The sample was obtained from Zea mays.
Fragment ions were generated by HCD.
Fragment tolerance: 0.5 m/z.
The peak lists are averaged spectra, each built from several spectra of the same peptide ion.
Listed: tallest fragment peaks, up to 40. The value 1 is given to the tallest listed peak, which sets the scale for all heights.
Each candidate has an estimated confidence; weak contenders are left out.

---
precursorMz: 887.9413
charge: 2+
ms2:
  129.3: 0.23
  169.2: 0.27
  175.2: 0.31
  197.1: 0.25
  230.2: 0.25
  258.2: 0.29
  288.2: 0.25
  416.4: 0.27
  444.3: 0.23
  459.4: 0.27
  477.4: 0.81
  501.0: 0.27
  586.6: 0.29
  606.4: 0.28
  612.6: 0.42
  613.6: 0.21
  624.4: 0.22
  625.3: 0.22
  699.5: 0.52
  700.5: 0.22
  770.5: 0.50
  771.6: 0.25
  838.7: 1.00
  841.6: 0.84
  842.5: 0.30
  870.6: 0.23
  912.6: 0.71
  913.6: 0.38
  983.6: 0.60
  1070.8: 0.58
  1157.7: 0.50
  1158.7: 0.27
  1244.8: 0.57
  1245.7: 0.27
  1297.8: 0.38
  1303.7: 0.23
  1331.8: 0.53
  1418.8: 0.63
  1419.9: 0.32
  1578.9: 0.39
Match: VPC[Carbamidomethyl]SSSSSAAAASPVQLR
Assignment confidence: 99%
Formula: C72H123N23O27S
Explained intensity: 75%
Residues whose order the peaks leave open: P14-V15
Annotated peaks:
m/z 175.2: y1 +R
m/z 288.2: y2 +L
m/z 416.4: y3 +Q
m/z 612.6: y5 +PV
m/z 699.5: y6 +S
m/z 770.5: y7 +A
m/z 841.6: y8 +A
m/z 912.6: y9 +A
m/z 983.6: y10 +A
m/z 1070.8: y11 +S
m/z 1157.7: y12 +S
m/z 1244.8: y13 +S
m/z 1331.8: y14 +S
m/z 1418.8: y15 +S
m/z 1578.9: y16 +C[Carbamidomethyl]
m/z 838.7: y17 2+ +P
m/z 197.1: b2 +VP
m/z 444.3: b4 +C[Carbamidomethyl]S
m/z 169.2: a2
m/z 613.6: y5 M+1
m/z 700.5: y6 M+1
m/z 771.6: y7 M+1
m/z 842.5: y8 M+1
m/z 913.6: y9 M+1
m/z 1158.7: y12 M+1
m/z 1245.7: y13 M+1
m/z 1419.9: y15 M+1